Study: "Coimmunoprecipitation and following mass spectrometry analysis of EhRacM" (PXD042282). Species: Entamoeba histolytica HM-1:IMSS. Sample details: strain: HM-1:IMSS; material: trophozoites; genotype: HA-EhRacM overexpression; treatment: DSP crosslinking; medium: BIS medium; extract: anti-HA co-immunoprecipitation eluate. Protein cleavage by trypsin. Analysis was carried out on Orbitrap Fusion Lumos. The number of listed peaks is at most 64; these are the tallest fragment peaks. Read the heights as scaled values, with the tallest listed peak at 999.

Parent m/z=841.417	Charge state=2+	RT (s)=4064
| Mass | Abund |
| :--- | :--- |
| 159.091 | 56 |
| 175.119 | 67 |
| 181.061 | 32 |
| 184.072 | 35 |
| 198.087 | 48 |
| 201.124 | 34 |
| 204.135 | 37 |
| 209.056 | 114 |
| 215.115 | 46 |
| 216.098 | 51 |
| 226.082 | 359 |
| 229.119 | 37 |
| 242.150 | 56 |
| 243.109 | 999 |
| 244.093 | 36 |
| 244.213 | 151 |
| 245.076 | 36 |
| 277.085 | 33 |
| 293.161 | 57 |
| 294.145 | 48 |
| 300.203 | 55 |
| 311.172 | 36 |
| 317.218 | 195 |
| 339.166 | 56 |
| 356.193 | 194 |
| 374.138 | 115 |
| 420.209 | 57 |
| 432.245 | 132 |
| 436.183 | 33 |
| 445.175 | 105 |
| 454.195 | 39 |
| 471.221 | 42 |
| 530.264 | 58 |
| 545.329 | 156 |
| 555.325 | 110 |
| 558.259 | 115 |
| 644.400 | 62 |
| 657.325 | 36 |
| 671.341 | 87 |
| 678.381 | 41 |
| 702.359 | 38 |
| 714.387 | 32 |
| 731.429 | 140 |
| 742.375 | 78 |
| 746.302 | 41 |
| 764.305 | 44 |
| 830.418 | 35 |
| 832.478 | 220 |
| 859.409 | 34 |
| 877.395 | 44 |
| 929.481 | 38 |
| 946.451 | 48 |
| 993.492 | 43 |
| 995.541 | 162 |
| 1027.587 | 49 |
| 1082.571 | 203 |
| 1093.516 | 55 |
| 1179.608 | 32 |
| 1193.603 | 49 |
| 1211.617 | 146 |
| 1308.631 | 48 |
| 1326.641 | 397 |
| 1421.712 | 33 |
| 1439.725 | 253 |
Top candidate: NQIDESYTSVIDGIK
ID confidence: 0.99
Not ruled out: none in contention
Modified residues: none
Elemental formula: C72H116N18O28
Calculated mass: 1680.8206 Da
Share of listed intensity explained: 65%
Cleavages seen: 11 of 14
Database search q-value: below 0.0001
Observed mass: 1680.819 Da
Residues the ladder does not order: N1-Q2, G13-K15
Annotated peaks: 201.124 = int ID-CO; 215.115 = a2+; 226.082 = b2-NH3+; 229.119 = int ID; 242.150 = int QI; 243.109 = b2+; 245.076 = int DE; 317.218 = y3+; 339.166 = b3-NH3+; 356.193 = b3+; 432.245 = y4+; 454.195 = b4-NH3+; 471.221 = b4+; 545.329 = y5+; 644.400 = y6+; 731.429 = y7+; 832.478 = y8+; 995.541 = y9+; 1082.571 = y10+; 1193.603 = y11-H2O+; 1211.617 = y11+; 1308.631 = y12-H2O+; 1326.641 = y12+; 1421.712 = y13-H2O+; 1439.725 = y13+